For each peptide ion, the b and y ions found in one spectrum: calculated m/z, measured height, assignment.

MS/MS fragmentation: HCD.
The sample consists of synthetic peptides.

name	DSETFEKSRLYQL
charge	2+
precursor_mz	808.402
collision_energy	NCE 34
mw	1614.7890
m/z RA label
132.102 7.0 y1
203.066 41.0 b2
260.160 13.0 y2
332.109 37.0 b3
419.185 3.0 b7^2
423.224 5.0 y3
433.157 41.0 b4
454.272 5.0 y7^2
540.751 26.0 b9^2
580.225 5.0 b5
592.327 17.0 y9^2
597.293 10.0 b10^2
642.851 30.0 y10^2
678.825 7.0 b11^2
692.409 22.0 y5
707.372 9.0 y11^2
709.268 6.0 b6
742.854 16.0 b12^2
750.888 14.0 y12^2
779.441 91.0 y6
907.536 98.0 y7
1036.579 100.0 y8
1080.496 12.0 b9
1183.647 76.0 y9
1193.580 4.0 b10
1284.695 40.0 y10
1356.643 11.0 b11
1413.737 5.0 y11
END

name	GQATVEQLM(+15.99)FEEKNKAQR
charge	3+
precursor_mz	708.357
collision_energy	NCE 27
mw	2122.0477
m/z RA label
175.119 2.0 y1
186.087 68.0 b2
257.124 23.0 b3
358.172 8.0 b4
372.727 1.0 y6^2
374.215 3.0 y3
437.249 2.0 y7^2
457.241 2.0 b5
502.310 1.0 y4
575.304 4.0 y9^2
586.283 1.0 b6
616.353 3.0 y5
648.822 8.0 y10^2
705.364 12.0 y11^2
744.448 2.0 y6
769.393 22.0 y12^2
827.426 2.0 b8
833.914 68.0 y13^2
873.490 3.0 y7
875.427 1.0 b15^2
883.449 47.0 y14^2
933.973 72.0 y15^2
969.491 100.0 y16^2
1002.533 2.0 y8
1149.601 3.0 y9
1296.636 1.0 y10
END

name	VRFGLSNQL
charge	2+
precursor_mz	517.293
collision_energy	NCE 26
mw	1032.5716
m/z RA label
132.102 23.0 y1
256.177 38.0 b2
260.160 21.0 y2
287.179 2.0 b5^2
330.695 6.0 b6^2
374.203 7.0 y3
387.716 52.0 b7^2
403.245 6.0 b3
451.746 77.0 b8^2
460.267 12.0 b4
461.235 5.0 y4
573.351 100.0 b5
660.383 71.0 b6
774.426 97.0 b7
778.409 12.0 y7
902.484 62.0 b8
934.510 2.0 y8
END

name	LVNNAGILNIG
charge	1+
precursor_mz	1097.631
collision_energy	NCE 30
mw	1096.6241
m/z RA label
213.160 17.2 b2
327.203 29.3 b3
441.246 32.8 b4
512.283 100.0 b5
569.304 82.8 b6
682.388 67.2 b7
795.472 20.7 b8
909.515 29.3 b9
1022.599 27.6 b10
END

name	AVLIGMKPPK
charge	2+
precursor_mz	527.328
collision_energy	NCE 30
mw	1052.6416
m/z RA label
147.113 8.0 y1
171.113 46.0 b2
244.166 20.0 y2
284.197 60.0 b3
329.191 1.0 y6^2
341.218 59.0 y3
385.733 15.0 y7^2
397.281 5.0 b4
442.275 48.0 y8^2
469.313 6.0 y4
491.810 4.0 y9^2
585.343 2.0 b6
600.354 5.0 y5
657.375 100.0 y6
770.459 49.0 y7
810.491 1.0 b8
883.543 30.0 y8
END

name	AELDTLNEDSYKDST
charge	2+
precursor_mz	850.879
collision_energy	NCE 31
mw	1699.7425
m/z RA label
120.066 6.0 y1
201.087 100.0 b2
207.098 6.0 y2
314.171 16.0 b3
429.198 14.0 b4
450.219 49.0 y4
530.246 20.0 b5
613.283 16.0 y5
643.330 8.0 b6
700.315 20.0 y6
815.342 21.0 y7
944.384 14.0 y8
1058.427 42.0 y9
1171.511 19.0 y10
1272.559 19.0 y11
1387.586 23.0 y12
1494.659 2.0 b13
1500.670 7.0 y13
END

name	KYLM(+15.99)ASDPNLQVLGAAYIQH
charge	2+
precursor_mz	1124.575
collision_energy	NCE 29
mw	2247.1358
m/z RA label
156.077 75.0 y1
284.135 34.0 y2
292.166 4.0 b2
397.219 26.0 y3
405.250 13.0 b3
552.285 8.0 b4
560.283 30.0 y4
575.284 4.0 b10^2
623.322 11.0 b5
631.320 28.0 y5
639.313 11.0 b11^2
688.848 14.0 b12^2
702.357 10.0 y6
710.354 14.0 b6
745.390 10.0 b13^2
759.378 46.0 y7
773.900 14.0 b14^2
809.419 17.0 b15^2
825.381 100.0 b7
844.937 20.0 b16^2
872.462 34.0 y8
922.434 5.0 b8
926.469 10.0 b17^2
971.531 21.0 y9
1036.477 5.0 b9
1047.040 9.0 b19^2
1099.589 12.0 y10
1149.561 11.0 b10
1212.674 7.0 y11
1277.620 12.0 b11
1376.688 7.0 b12
1423.769 39.0 y13
1489.772 5.0 b13
END

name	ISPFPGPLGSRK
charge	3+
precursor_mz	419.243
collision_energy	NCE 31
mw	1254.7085
m/z RA label
201.123 17.0 b2
329.206 22.0 y6^2
357.716 11.0 y7^2
390.246 2.0 y3
406.243 100.0 y8^2
445.245 1.0 b4
447.267 25.0 y4
479.777 17.0 y9^2
528.303 5.0 y10^2
560.352 9.0 y5
571.819 5.0 y11^2
599.319 1.0 b6
657.404 12.0 y6
714.426 20.0 y7
811.478 61.0 y8
958.547 4.0 y9
END